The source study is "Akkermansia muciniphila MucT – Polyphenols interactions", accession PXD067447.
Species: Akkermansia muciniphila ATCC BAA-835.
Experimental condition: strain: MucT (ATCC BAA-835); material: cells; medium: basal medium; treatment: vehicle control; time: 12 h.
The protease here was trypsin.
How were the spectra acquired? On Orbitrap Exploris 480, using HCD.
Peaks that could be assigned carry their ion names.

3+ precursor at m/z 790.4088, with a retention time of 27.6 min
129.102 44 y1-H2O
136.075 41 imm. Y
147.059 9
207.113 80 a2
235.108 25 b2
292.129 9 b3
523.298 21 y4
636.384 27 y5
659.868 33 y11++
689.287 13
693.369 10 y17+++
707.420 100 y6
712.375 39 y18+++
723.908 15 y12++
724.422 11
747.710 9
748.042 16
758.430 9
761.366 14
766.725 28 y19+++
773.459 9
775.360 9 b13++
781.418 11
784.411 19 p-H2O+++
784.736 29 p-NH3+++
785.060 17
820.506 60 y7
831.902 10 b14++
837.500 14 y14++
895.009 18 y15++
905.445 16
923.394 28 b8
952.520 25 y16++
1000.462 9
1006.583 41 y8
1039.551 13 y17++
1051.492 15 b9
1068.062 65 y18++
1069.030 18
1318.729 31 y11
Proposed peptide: AYGC[+71.0371]DDKVKPSQWLAIYRGK - highly likely
PTMs: propionamide on C4 | Monoisotopic mass: 2368.1998 Da | Precursor mass error: +2.0 ppm | From protein: PA14 domain-containing protein (Amuc_1246, B2URI6) | Location: 218-237 | Taxon: Akkermansia muciniphila | Neutral mass: 2368.205 Da